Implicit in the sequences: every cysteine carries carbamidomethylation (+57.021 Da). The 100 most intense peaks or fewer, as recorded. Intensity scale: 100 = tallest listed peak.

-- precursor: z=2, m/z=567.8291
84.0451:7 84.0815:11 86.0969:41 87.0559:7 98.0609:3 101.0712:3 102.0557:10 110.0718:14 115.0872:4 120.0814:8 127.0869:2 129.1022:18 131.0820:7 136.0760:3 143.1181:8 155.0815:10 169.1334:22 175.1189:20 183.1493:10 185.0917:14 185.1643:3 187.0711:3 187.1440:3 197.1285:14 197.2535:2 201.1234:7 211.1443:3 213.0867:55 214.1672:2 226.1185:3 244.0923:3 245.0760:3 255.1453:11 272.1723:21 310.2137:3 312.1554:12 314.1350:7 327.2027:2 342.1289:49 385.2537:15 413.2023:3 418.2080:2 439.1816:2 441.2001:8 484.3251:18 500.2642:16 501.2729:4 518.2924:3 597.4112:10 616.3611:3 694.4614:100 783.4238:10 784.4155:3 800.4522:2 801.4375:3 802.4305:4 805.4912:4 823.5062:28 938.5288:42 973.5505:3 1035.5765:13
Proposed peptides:
- VPDEPIVLPR (firm, 99%)
PTMs: none
Formula: C52H87N13O15
Error: -0.7 ppm
Backbone bonds with an ion: 9 of 9
Measured neutral mass: 1133.644 Da
Order not fixed by the main ion series: none
What each peak is: 84.0451 Imm-E-H2O | 86.0969 Imm-L/I | 102.0557 Imm-E | 169.1334 a2 | 175.1189 y1 | 183.1493 PI-CO internal | 185.0917 PD-CO internal | 197.1285 b2 | 211.1443 PI internal | 213.0867 PD internal | 245.0760 DE internal | 255.1453 y2-NH3 | 272.1723 y2 | 310.2137 PIV internal | 312.1554 b3 | 342.1289 PDE internal | 385.2537 y3 | 413.2023 a4 | 439.1816 PDEP internal | 441.2001 b4 | 484.3251 y4 | 518.2924 y9²⁺ | 597.4112 y5 | 694.4614 y6 | 805.4912 y7-H2O | 823.5062 y7 | 938.5288 y8 | 1035.5765 y9

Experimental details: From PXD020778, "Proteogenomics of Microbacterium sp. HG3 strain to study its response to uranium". Derived from Microbacterium sp. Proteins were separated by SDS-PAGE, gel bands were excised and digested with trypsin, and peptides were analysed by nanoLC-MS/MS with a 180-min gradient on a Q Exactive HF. Digestion was done with trypsin. The instrument used was Q Exactive HF.